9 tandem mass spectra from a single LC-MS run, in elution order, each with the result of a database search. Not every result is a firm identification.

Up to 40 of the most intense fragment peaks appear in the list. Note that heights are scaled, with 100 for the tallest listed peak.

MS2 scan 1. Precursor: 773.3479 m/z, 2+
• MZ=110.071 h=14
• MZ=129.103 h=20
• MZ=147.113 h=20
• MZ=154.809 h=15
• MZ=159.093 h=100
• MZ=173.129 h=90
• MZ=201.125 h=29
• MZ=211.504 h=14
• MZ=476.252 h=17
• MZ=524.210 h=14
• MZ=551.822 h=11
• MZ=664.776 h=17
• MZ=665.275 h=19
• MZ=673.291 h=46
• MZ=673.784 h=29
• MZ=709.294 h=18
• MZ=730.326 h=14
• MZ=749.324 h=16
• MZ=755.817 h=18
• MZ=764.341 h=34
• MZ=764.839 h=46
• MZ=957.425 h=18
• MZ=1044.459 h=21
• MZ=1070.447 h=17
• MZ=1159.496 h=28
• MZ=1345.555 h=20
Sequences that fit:
1. SLWDSSEKDNSQK, carrying a sodium ion in place of a proton (+21.982 Da) at an undetermined site | good
Organism: Saccharomyces cerevisiae
Precursor neutral mass: 1544.681 Da
Peak assignments:
• MZ=110.071 h=14 label=?
• MZ=129.103 h=20 label=y1-H2O
• MZ=147.113 h=20 label=y1
• MZ=154.809 h=15 label=?
• MZ=159.093 h=100 label=W immonium
• MZ=173.129 h=90 label=a2
• MZ=201.125 h=29 label=b2
• MZ=211.504 h=14 label=?
• MZ=476.252 h=17 label=y4
• MZ=524.210 h=14 label=?
• MZ=551.822 h=11 label=?
• MZ=664.776 h=17 label=y11-NH3^2
• MZ=665.275 h=19 label=y11-NH3^2 13C
• MZ=673.291 h=46 label=y11^2
• MZ=673.784 h=29 label=?
• MZ=709.294 h=18 label=?
• MZ=730.326 h=14 label=?
• MZ=749.324 h=16 label=?
• MZ=755.817 h=18 label=?
• MZ=764.341 h=34 label=precursor-H2O^2
• MZ=764.839 h=46 label=precursor-NH3^2
• MZ=957.425 h=18 label=y8
• MZ=1044.459 h=21 label=y9
• MZ=1070.447 h=17 label=b9
• MZ=1159.496 h=28 label=y10
• MZ=1345.555 h=20 label=y11

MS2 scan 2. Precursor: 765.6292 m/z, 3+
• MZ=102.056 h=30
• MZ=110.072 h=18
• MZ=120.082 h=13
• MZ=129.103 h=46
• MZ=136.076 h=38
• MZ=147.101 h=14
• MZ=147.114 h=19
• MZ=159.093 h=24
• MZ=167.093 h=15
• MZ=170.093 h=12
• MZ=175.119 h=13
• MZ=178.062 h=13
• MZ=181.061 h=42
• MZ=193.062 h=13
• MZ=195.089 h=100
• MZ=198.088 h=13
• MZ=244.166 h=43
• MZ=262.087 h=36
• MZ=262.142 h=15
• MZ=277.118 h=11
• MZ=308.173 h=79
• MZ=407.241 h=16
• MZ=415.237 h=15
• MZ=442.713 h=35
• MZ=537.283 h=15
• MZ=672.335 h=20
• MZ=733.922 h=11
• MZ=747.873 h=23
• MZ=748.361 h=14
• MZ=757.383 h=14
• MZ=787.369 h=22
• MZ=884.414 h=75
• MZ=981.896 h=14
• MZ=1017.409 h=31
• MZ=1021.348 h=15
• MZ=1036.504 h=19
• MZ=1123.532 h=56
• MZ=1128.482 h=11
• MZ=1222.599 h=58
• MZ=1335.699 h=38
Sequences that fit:
1. NM[Oxidation]AEEFEYDDEPDEQGNPK, carrying a sodium ion in place of a proton (+21.982 Da) at an undetermined site | good
Organism: Saccharomyces cerevisiae
Precursor neutral mass: 2293.866 Da
Peak assignments:
• MZ=102.056 h=30 label=E immonium
• MZ=110.072 h=18 label=?
• MZ=120.082 h=13 label=F immonium
• MZ=129.103 h=46 label=y1-H2O
• MZ=136.076 h=38 label=Y immonium
• MZ=147.101 h=14 label=?
• MZ=147.114 h=19 label=y1
• MZ=159.093 h=24 label=?
• MZ=167.093 h=15 label=?
• MZ=170.093 h=12 label=?
• MZ=175.119 h=13 label=?
• MZ=178.062 h=13 label=?
• MZ=181.061 h=42 label=?
• MZ=193.062 h=13 label=?
• MZ=195.089 h=100 label=?
• MZ=198.088 h=13 label=b2-CH4SO
• MZ=244.166 h=43 label=y2
• MZ=262.087 h=36 label=b2
• MZ=262.142 h=15 label=?
• MZ=277.118 h=11 label=?
• MZ=308.173 h=79 label=?
• MZ=407.241 h=16 label=?
• MZ=415.237 h=15 label=y4
• MZ=442.713 h=35 label=y8^2
• MZ=537.283 h=15 label=?
• MZ=672.335 h=20 label=y6
• MZ=733.922 h=11 label=?
• MZ=747.873 h=23 label=?
• MZ=748.361 h=14 label=?
• MZ=757.383 h=14 label=?
• MZ=787.369 h=22 label=y7
• MZ=884.414 h=75 label=y8
• MZ=981.896 h=14 label=y16^2
• MZ=1017.409 h=31 label=y17^2
• MZ=1021.348 h=15 label=?
• MZ=1036.504 h=19 label=?
• MZ=1123.532 h=56 label=?
• MZ=1128.482 h=11 label=y10
• MZ=1222.599 h=58 label=?
• MZ=1335.699 h=38 label=?

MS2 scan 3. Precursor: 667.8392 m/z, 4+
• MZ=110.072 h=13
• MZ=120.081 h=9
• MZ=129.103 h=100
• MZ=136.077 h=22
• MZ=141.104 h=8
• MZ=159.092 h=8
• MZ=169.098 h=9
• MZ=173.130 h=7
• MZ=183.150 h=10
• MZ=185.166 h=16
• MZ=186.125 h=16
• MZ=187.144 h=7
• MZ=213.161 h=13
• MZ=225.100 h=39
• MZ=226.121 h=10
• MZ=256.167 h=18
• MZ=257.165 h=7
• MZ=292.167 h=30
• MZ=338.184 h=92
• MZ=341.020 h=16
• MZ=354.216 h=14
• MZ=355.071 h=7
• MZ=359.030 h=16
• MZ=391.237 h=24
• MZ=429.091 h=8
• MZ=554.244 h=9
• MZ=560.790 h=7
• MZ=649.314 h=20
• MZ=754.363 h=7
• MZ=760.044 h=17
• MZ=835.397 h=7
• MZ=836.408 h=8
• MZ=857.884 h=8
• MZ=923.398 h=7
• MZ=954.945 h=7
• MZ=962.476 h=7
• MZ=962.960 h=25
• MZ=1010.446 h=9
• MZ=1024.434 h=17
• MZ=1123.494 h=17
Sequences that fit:
1. YKVPAGKPLN[Deamidated]SFAFHEQYQNSNK | tentative
2. YKVPAGKPLNSFAFHEQYQN[Deamidated]SNK | speculative
3. YKVPAGKPLNSFAFHEQYQNSN[Deamidated]K | speculative
Localization is not certain.
Precursor neutral mass: 2667.328 Da
Peak assignments under the best match:
• MZ=110.072 h=13 label=H immonium
• MZ=120.081 h=9 label=F immonium
• MZ=129.103 h=100 label=y1-H2O
• MZ=136.077 h=22 label=Y immonium
• MZ=141.104 h=8 label=?
• MZ=159.092 h=8 label=?
• MZ=169.098 h=9 label=?
• MZ=173.130 h=7 label=?
• MZ=183.150 h=10 label=?
• MZ=185.166 h=16 label=?
• MZ=186.125 h=16 label=?
• MZ=187.144 h=7 label=?
• MZ=213.161 h=13 label=?
• MZ=225.100 h=39 label=?
• MZ=226.121 h=10 label=int. PAG
• MZ=256.167 h=18 label=?
• MZ=257.165 h=7 label=int. AGK
• MZ=292.167 h=30 label=b2
• MZ=338.184 h=92 label=?
• MZ=341.020 h=16 label=?
• MZ=354.216 h=14 label=int. PAGK
• MZ=355.071 h=7 label=?
• MZ=359.030 h=16 label=?
• MZ=391.237 h=24 label=b3
• MZ=429.091 h=8 label=?
• MZ=554.244 h=9 label=?
• MZ=560.790 h=7 label=?
• MZ=649.314 h=20 label=?
• MZ=754.363 h=7 label=?
• MZ=760.044 h=17 label=y20^3
• MZ=835.397 h=7 label=?
• MZ=836.408 h=8 label=?
• MZ=857.884 h=8 label=y14^2
• MZ=923.398 h=7 label=?
• MZ=954.945 h=7 label=?
• MZ=962.476 h=7 label=?
• MZ=962.960 h=25 label=y16^2
• MZ=1010.446 h=9 label=y8
• MZ=1024.434 h=17 label=?
• MZ=1123.494 h=17 label=?

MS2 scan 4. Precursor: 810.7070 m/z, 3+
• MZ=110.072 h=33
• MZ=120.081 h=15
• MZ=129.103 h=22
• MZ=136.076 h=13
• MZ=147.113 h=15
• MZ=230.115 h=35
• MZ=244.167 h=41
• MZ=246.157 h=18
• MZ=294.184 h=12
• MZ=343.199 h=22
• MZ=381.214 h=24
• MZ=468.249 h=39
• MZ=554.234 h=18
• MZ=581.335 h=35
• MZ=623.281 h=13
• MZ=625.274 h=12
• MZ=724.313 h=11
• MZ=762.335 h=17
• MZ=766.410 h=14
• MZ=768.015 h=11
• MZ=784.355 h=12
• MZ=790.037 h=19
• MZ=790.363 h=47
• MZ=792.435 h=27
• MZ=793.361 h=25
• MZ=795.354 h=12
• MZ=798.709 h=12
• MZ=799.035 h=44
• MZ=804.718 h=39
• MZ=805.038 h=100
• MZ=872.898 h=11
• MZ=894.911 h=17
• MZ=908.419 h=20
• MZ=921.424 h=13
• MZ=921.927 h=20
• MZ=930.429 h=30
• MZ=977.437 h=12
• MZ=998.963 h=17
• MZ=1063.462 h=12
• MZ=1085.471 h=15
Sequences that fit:
1. QGTFHASISQEYGTNVVGGTNPK with a calcium ion in place of two protons (+37.947 Da) (unlocalised) | tentative
Precursor neutral mass: 2429.099 Da
Peak assignments:
• MZ=110.072 h=33 label=H immonium
• MZ=120.081 h=15 label=F immonium
• MZ=129.103 h=22 label=y1-H2O
• MZ=136.076 h=13 label=Y immonium
• MZ=147.113 h=15 label=y1
• MZ=230.115 h=35 label=?
• MZ=244.167 h=41 label=y2
• MZ=246.157 h=18 label=?
• MZ=294.184 h=12 label=?
• MZ=343.199 h=22 label=?
• MZ=381.214 h=24 label=?
• MZ=468.249 h=39 label=?
• MZ=554.234 h=18 label=b5-NH3
• MZ=581.335 h=35 label=?
• MZ=623.281 h=13 label=?
• MZ=625.274 h=12 label=b6-NH3
• MZ=724.313 h=11 label=?
• MZ=762.335 h=17 label=?
• MZ=766.410 h=14 label=?
• MZ=768.015 h=11 label=?
• MZ=784.355 h=12 label=?
• MZ=790.037 h=19 label=?
• MZ=790.363 h=47 label=?
• MZ=792.435 h=27 label=?
• MZ=793.361 h=25 label=?
• MZ=795.354 h=12 label=?
• MZ=798.709 h=12 label=?
• MZ=799.035 h=44 label=?
• MZ=804.718 h=39 label=?
• MZ=805.038 h=100 label=precursor-NH3^3
• MZ=872.898 h=11 label=?
• MZ=894.911 h=17 label=y17^2
• MZ=908.419 h=20 label=?
• MZ=921.424 h=13 label=y18-H2O^2
• MZ=921.927 h=20 label=y18-H2O^2 13C
• MZ=930.429 h=30 label=y18^2
• MZ=977.437 h=12 label=?
• MZ=998.963 h=17 label=y19^2
• MZ=1063.462 h=12 label=?
• MZ=1085.471 h=15 label=b21-NH3^2

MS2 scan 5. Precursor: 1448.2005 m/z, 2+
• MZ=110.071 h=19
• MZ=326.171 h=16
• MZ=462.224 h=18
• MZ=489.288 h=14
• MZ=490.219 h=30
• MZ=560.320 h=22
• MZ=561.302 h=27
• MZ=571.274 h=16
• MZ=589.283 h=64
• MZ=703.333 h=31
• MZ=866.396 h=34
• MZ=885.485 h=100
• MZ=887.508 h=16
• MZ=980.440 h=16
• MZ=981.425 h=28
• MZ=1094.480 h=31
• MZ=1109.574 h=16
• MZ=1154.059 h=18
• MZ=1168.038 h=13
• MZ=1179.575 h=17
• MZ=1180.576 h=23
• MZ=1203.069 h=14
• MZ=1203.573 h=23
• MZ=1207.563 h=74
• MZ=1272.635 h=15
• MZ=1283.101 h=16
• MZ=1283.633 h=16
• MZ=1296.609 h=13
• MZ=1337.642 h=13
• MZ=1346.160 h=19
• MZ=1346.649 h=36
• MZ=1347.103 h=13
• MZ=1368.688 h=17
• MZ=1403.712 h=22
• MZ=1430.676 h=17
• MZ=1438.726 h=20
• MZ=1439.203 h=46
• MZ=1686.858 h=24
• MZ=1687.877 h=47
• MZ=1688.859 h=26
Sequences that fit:
1. TGHGHVNYNNIPSVMYSHPEVAWVGK selected as M+2 | good
Explained intensity: 62%
Cleavages seen: 13 of 25
Organism: Saccharomyces cerevisiae
Precursor neutral mass: 2894.386 Da (M+2 peak)
Peak assignments:
• MZ=110.071 h=19 label=H immonium
• MZ=326.171 h=16 label=int. PEV
• MZ=462.224 h=18 label=a5
• MZ=489.288 h=14 label=y4
• MZ=490.219 h=30 label=b5
• MZ=560.320 h=22 label=y5
• MZ=561.302 h=27 label=?
• MZ=571.274 h=16 label=b6-H2O
• MZ=589.283 h=64 label=b6
• MZ=703.333 h=31 label=b7
• MZ=866.396 h=34 label=b8
• MZ=885.485 h=100 label=y8
• MZ=887.508 h=16 label=?
• MZ=980.440 h=16 label=b9
• MZ=981.425 h=28 label=?
• MZ=1094.480 h=31 label=b10
• MZ=1109.574 h=16 label=y10
• MZ=1154.059 h=18 label=?
• MZ=1168.038 h=13 label=?
• MZ=1179.575 h=17 label=a11
• MZ=1180.576 h=23 label=a11 13C
• MZ=1203.069 h=14 label=b22^2
• MZ=1203.573 h=23 label=b22^2 13C
• MZ=1207.563 h=74 label=b11
• MZ=1272.635 h=15 label=y11
• MZ=1283.101 h=16 label=?
• MZ=1283.633 h=16 label=?
• MZ=1296.609 h=13 label=?
• MZ=1337.642 h=13 label=?
• MZ=1346.160 h=19 label=?
• MZ=1346.649 h=36 label=?
• MZ=1347.103 h=13 label=?
• MZ=1368.688 h=17 label=?
• MZ=1403.712 h=22 label=y12
• MZ=1430.676 h=17 label=?
• MZ=1438.726 h=20 label=?
• MZ=1439.203 h=46 label=?
• MZ=1686.858 h=24 label=y15
• MZ=1687.877 h=47 label=?
• MZ=1688.859 h=26 label=?

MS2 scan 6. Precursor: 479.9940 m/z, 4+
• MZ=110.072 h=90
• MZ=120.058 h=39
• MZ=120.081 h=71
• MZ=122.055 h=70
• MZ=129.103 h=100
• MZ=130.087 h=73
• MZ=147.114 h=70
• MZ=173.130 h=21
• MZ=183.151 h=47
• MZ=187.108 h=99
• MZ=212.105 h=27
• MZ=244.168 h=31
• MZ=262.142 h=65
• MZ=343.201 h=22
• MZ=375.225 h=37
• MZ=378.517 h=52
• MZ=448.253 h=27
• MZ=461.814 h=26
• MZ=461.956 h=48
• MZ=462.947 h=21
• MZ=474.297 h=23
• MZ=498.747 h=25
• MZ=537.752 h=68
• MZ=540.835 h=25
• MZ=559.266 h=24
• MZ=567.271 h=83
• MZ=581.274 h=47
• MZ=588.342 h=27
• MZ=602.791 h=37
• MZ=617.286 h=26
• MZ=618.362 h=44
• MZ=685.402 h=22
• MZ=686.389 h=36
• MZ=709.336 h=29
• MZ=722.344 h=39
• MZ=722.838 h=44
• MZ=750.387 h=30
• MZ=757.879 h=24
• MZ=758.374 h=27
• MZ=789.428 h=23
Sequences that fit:
1. DVTAIFEPLHAPNVIDK plus a calcium ion in place of two protons (+37.947 Da), site not determined | good
Organism: Saccharomyces cerevisiae
Precursor neutral mass: 1915.947 Da
Peak assignments:
• MZ=110.072 h=90 label=H immonium
• MZ=120.058 h=39 label=?
• MZ=120.081 h=71 label=F immonium
• MZ=122.055 h=70 label=?
• MZ=129.103 h=100 label=y1-H2O
• MZ=130.087 h=73 label=y1-NH3
• MZ=147.114 h=70 label=y1
• MZ=173.130 h=21 label=?
• MZ=183.151 h=47 label=?
• MZ=187.108 h=99 label=a2
• MZ=212.105 h=27 label=?
• MZ=244.168 h=31 label=?
• MZ=262.142 h=65 label=y2
• MZ=343.201 h=22 label=y6^2
• MZ=375.225 h=37 label=y3
• MZ=378.517 h=52 label=?
• MZ=448.253 h=27 label=?
• MZ=461.814 h=26 label=?
• MZ=461.956 h=48 label=?
• MZ=462.947 h=21 label=?
• MZ=474.297 h=23 label=y4
• MZ=498.747 h=25 label=?
• MZ=537.752 h=68 label=?
• MZ=540.835 h=25 label=?
• MZ=559.266 h=24 label=?
• MZ=567.271 h=83 label=?
• MZ=581.274 h=47 label=b10^2
• MZ=588.342 h=27 label=y5
• MZ=602.791 h=37 label=?
• MZ=617.286 h=26 label=?
• MZ=618.362 h=44 label=?
• MZ=685.402 h=22 label=y6
• MZ=686.389 h=36 label=?
• MZ=709.336 h=29 label=y12^2
• MZ=722.344 h=39 label=b13^2
• MZ=722.838 h=44 label=?
• MZ=750.387 h=30 label=?
• MZ=757.879 h=24 label=?
• MZ=758.374 h=27 label=?
• MZ=789.428 h=23 label=?

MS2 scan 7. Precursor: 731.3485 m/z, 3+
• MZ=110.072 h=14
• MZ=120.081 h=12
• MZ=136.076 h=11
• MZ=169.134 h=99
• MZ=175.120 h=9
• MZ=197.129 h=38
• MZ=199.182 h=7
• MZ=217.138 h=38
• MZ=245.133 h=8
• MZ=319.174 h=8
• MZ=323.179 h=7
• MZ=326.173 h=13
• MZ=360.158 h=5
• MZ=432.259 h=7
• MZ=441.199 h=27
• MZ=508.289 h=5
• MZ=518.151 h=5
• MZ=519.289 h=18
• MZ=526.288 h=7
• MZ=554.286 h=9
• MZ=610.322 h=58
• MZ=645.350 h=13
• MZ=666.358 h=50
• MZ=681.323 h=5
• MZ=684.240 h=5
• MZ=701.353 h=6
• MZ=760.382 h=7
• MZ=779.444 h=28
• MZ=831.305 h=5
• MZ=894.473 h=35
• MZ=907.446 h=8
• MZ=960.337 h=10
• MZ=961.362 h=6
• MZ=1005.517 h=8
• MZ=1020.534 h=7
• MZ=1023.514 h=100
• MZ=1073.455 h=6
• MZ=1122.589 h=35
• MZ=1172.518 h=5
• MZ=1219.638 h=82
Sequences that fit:
1. DN[Ammonia-loss]GYHNFEIVLFDHGLYR | speculative
2. DNGYHN[Ammonia-loss]FEIVLFDHGLYR | speculative
Localization is not certain.
Precursor neutral mass: 2191.024 Da
Peak assignments under the best match:
• MZ=110.072 h=14 label=H immonium
• MZ=120.081 h=12 label=F immonium
• MZ=136.076 h=11 label=Y immonium
• MZ=169.134 h=99 label=?
• MZ=175.120 h=9 label=y1
• MZ=197.129 h=38 label=?
• MZ=199.182 h=7 label=?
• MZ=217.138 h=38 label=?
• MZ=245.133 h=8 label=?
• MZ=319.174 h=8 label=?
• MZ=323.179 h=7 label=y5^2
• MZ=326.173 h=13 label=?
• MZ=360.158 h=5 label=?
• MZ=432.259 h=7 label=?
• MZ=441.199 h=27 label=?
• MZ=508.289 h=5 label=y4
• MZ=518.151 h=5 label=?
• MZ=519.289 h=18 label=?
• MZ=526.288 h=7 label=?
• MZ=554.286 h=9 label=?
• MZ=610.322 h=58 label=?
• MZ=645.350 h=13 label=y5
• MZ=666.358 h=50 label=?
• MZ=681.323 h=5 label=?
• MZ=684.240 h=5 label=b6
• MZ=701.353 h=6 label=?
• MZ=760.382 h=7 label=y6
• MZ=779.444 h=28 label=?
• MZ=831.305 h=5 label=b7
• MZ=894.473 h=35 label=?
• MZ=907.446 h=8 label=y7
• MZ=960.337 h=10 label=b8
• MZ=961.362 h=6 label=?
• MZ=1005.517 h=8 label=?
• MZ=1020.534 h=7 label=y8
• MZ=1023.514 h=100 label=?
• MZ=1073.455 h=6 label=b9
• MZ=1122.589 h=35 label=?
• MZ=1172.518 h=5 label=b10
• MZ=1219.638 h=82 label=?

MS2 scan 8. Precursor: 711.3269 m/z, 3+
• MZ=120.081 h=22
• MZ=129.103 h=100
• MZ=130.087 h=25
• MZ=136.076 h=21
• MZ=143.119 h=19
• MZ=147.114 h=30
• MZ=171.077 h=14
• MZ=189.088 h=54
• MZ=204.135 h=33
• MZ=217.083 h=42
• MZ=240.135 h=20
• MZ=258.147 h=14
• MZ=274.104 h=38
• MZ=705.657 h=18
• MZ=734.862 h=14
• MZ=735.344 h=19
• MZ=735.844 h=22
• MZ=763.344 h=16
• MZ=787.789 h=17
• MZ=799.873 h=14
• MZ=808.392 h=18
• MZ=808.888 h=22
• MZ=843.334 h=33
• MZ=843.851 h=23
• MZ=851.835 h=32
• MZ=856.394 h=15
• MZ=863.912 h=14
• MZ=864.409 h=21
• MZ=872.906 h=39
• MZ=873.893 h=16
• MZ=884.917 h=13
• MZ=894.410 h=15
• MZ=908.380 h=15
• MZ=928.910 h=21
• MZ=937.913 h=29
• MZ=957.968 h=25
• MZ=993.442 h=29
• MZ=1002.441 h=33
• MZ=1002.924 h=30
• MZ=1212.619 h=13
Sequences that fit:
1. KEYWSYTFEDSLDLLGK + a calcium ion in place of two protons (+37.947 Da) (site open) | good
Organism: Saccharomyces cerevisiae
Precursor neutral mass: 2130.959 Da
Peak assignments:
• MZ=120.081 h=22 label=F immonium
• MZ=129.103 h=100 label=y1-H2O
• MZ=130.087 h=25 label=y1-NH3
• MZ=136.076 h=21 label=Y immonium
• MZ=143.119 h=19 label=?
• MZ=147.114 h=30 label=y1
• MZ=171.077 h=14 label=?
• MZ=189.088 h=54 label=?
• MZ=204.135 h=33 label=y2
• MZ=217.083 h=42 label=?
• MZ=240.135 h=20 label=b2-H2O
• MZ=258.147 h=14 label=b2
• MZ=274.104 h=38 label=?
• MZ=705.657 h=18 label=precursor-NH3^3
• MZ=734.862 h=14 label=?
• MZ=735.344 h=19 label=?
• MZ=735.844 h=22 label=?
• MZ=763.344 h=16 label=y13^2
• MZ=787.789 h=17 label=?
• MZ=799.873 h=14 label=?
• MZ=808.392 h=18 label=?
• MZ=808.888 h=22 label=?
• MZ=843.334 h=33 label=b13-NH3^2
• MZ=843.851 h=23 label=?
• MZ=851.835 h=32 label=b13^2
• MZ=856.394 h=15 label=y14^2
• MZ=863.912 h=14 label=?
• MZ=864.409 h=21 label=?
• MZ=872.906 h=39 label=?
• MZ=873.893 h=16 label=?
• MZ=884.917 h=13 label=?
• MZ=894.410 h=15 label=?
• MZ=908.380 h=15 label=b14^2
• MZ=928.910 h=21 label=y15-H2O^2
• MZ=937.913 h=29 label=y15^2
• MZ=957.968 h=25 label=?
• MZ=993.442 h=29 label=b16^2
• MZ=1002.441 h=33 label=y16^2
• MZ=1002.924 h=30 label=?
• MZ=1212.619 h=13 label=?

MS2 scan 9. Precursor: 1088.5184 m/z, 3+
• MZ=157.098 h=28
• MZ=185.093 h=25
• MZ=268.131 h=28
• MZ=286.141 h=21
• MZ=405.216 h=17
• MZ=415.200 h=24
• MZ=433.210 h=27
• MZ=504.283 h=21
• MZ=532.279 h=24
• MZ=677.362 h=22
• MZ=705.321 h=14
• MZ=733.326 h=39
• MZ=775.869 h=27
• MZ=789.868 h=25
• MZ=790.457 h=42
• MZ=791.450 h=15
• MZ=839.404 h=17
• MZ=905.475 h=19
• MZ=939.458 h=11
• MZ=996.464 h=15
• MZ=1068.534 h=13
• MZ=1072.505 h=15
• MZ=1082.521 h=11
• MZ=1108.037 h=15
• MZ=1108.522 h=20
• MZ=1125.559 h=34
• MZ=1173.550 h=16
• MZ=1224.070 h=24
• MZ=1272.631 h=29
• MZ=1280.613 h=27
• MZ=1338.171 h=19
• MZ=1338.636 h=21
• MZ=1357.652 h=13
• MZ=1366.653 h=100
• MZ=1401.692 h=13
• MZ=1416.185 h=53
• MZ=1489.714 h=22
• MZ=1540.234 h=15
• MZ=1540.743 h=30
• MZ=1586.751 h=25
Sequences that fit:
1. SPTFVGDLTMAHEGIVGGAEFGYDISAGSISR and a sodium ion in place of a proton (+21.982 Da), position not fixed by the fragments | good
Organism: Saccharomyces cerevisiae
Precursor neutral mass: 3262.533 Da
Peak assignments:
• MZ=157.098 h=28 label=a2
• MZ=185.093 h=25 label=b2
• MZ=268.131 h=28 label=b3-H2O
• MZ=286.141 h=21 label=b3
• MZ=405.216 h=17 label=a4
• MZ=415.200 h=24 label=b4-H2O
• MZ=433.210 h=27 label=b4
• MZ=504.283 h=21 label=a5
• MZ=532.279 h=24 label=b5
• MZ=677.362 h=22 label=y7
• MZ=705.321 h=14 label=?
• MZ=733.326 h=39 label=b14^2
• MZ=775.869 h=27 label=?
• MZ=789.868 h=25 label=b15^2
• MZ=790.457 h=42 label=?
• MZ=791.450 h=15 label=?
• MZ=839.404 h=17 label=b16^2
• MZ=905.475 h=19 label=y9
• MZ=939.458 h=11 label=?
• MZ=996.464 h=15 label=b20^2
• MZ=1068.534 h=13 label=y10
• MZ=1072.505 h=15 label=y21^2
• MZ=1082.521 h=11 label=precursor-H2O^3
• MZ=1108.037 h=15 label=y22^2
• MZ=1108.522 h=20 label=y11-NH3
• MZ=1125.559 h=34 label=y11
• MZ=1173.550 h=16 label=y23^2
• MZ=1224.070 h=24 label=y24^2
• MZ=1272.631 h=29 label=y12
• MZ=1280.613 h=27 label=y25^2
• MZ=1338.171 h=19 label=?
• MZ=1338.636 h=21 label=?
• MZ=1357.652 h=13 label=?
• MZ=1366.653 h=100 label=y27^2
• MZ=1401.692 h=13 label=?
• MZ=1416.185 h=53 label=y28^2
• MZ=1489.714 h=22 label=y29^2
• MZ=1540.234 h=15 label=y30^2
• MZ=1540.743 h=30 label=y30^2 13C
• MZ=1586.751 h=25 label=y16

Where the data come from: Sample organism: Saccharomyces cerevisiae. Sample conditions: material: mitochondria; genotype: fmp40 deletion; method: Orbitrap Exploris 480, DDA positive mode. Peptides were produced with trypsin as the protease. Fragmentation used: HCD.